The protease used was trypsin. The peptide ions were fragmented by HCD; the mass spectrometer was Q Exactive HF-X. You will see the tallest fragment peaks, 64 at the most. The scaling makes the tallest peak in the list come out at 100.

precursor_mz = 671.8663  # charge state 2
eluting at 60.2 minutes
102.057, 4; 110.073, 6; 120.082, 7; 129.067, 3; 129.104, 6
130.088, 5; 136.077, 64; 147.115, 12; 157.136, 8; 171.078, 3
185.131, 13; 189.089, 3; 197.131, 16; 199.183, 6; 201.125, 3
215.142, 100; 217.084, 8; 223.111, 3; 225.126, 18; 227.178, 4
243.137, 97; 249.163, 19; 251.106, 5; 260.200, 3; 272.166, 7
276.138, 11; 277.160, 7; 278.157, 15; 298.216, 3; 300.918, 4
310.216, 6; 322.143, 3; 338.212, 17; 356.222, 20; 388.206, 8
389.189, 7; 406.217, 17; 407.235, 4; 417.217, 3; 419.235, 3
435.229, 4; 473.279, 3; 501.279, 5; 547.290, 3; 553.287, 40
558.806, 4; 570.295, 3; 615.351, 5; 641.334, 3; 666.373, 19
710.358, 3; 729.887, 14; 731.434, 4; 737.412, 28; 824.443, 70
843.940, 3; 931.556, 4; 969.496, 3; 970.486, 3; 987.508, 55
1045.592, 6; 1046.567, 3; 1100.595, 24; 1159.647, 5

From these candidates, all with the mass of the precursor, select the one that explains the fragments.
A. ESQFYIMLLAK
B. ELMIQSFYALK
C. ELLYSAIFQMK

C, that is, ELLYSAIFQMK.

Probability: 0.99
Assigned peaks: 147.115 [y1] | 278.157 [y2] | 406.217 [y3] | 553.287 [y4] | 666.373 [y5] | 737.412 [y6] | 824.443 [y7] | 987.508 [y8] | 1100.595 [y9] | 243.137 [b2] | 356.222 [b3] | 129.104 [y1-H2O] | 130.088 [y1-NH3] | 388.206 [y3-H2O] | 389.189 [y3-NH3] | 969.496 [y8-H2O] | 970.486 [y8-NH3] | 225.126 [b2-H2O] | 338.212 [b3-H2O] | 501.279 [b4-H2O] | 102.057 [a1] | 215.142 [a2] | 157.136 [AI-CO internal] | 185.131 [AI internal] | 199.183 [LL-CO internal] | 223.111 [YS-CO internal] | 227.178 [LL internal] | 249.163 [LY-CO internal] | 251.106 [YS internal] | 272.166 [SAI internal] | 276.138 [FQ internal] | 277.160 [LY internal] | 322.143 [YSA internal] | 419.235 [SAIF internal] | 435.229 [LYSA internal] | 120.082 [imm. F] | 136.077 [imm. Y]